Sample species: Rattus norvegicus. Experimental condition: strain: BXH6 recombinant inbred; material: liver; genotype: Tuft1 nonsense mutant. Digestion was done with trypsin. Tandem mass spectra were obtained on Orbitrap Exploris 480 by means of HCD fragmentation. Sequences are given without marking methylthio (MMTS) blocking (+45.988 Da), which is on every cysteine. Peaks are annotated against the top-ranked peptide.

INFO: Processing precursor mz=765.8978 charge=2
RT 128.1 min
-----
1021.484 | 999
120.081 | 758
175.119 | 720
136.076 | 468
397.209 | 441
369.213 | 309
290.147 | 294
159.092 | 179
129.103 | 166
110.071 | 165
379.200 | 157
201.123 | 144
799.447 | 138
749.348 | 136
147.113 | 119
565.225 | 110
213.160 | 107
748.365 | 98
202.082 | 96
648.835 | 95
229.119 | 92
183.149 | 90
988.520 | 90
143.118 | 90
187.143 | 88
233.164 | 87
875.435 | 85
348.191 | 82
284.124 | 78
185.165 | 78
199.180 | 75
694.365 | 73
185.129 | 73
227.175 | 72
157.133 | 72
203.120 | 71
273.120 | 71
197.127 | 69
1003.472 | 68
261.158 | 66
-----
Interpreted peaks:
y1: 147.113
y9: 1021.484
b3: 284.124
b4: 397.209
y1-H2O: 129.103
y9-H2O: 1003.472
b4-H2O: 379.200
a4: 369.213
imm. F: 120.081
Putative peptide: [Gln->pyro-Glu]-QATLIPDDIFDATK
Conf.: 90%
Explained intensity: 43% | Backbone bonds with an ion: 4 of 13 | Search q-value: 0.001 | Source protein: Leucine rich repeat containing 40 (Lrrc40, A0A8I6GL58) | Residues whose order the peaks leave open: Q1-T3, P6-T13